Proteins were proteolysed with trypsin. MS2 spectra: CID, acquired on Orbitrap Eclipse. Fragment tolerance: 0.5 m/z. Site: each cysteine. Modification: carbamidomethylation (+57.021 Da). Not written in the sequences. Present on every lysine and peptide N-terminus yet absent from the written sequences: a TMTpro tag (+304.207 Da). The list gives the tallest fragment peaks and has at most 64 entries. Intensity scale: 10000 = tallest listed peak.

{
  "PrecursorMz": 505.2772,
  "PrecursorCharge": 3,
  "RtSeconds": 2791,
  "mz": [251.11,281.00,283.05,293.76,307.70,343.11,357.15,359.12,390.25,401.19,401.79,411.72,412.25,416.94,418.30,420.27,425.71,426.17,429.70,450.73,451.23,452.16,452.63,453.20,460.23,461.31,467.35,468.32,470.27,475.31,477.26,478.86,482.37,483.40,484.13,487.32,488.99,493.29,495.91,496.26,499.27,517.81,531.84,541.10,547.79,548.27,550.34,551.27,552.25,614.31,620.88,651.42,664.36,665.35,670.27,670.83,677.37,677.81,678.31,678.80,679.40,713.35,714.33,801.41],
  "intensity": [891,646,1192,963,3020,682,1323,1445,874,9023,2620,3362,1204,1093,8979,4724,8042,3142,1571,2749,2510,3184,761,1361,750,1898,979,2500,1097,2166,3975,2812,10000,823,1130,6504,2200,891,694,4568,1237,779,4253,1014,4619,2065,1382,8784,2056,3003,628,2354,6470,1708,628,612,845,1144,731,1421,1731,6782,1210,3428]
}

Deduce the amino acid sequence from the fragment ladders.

With a charge of 3+, the precursor at m/z 505.2772 amounts to 1512.810 Da as a neutral molecule.

y series, C-terminal end first, starting from the mass of water plus a proton (19.018):
y? 452.16: +433.14 = an open gap
y? 551.27: +99.11 = V
y? 664.36: +113.09 = L/I
y? 801.41: +137.05 = H
MH+ minus the last y ion: 712.41 = an open gap

b ladder (N-terminus first), start = proton (1.007):
b1 420.27: +419.26 = D with the terminal +304.21
b2 477.26: +56.99 = G
b3 614.31: +137.05 = H
b4 713.35: +99.04 = V

What the steps support is DGHVHLV<433.14>; they leave the rest open. L is written for L/I.

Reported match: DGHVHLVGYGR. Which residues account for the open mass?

- GYGR: calculated 433.207, observed 433.14
Its calculated mass is 1512.812 Da, and the precursor gives 1512.810.

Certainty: 0.99
Marked peaks: 452.16 (y4) | 551.27 (y5) | 664.36 (y6) | 801.41 (y7) | 401.19 (y7++) | 450.73 (y8++) | 547.79 (y10++) | 420.27 (b1) | 477.26 (b2) | 614.31 (b3) | 307.70 (b3++) | 713.35 (b4) | 357.15 (b4++) | 425.71 (b5++) | 482.37 (b6++) | 531.84 (b7++) | 670.27 (b10++) | 460.23 (b2-NH3) | 499.27 (parent-H2O+++) | 552.25 (y5 isotope) | 665.35 (y6 isotope) | 714.33 (b4 isotope)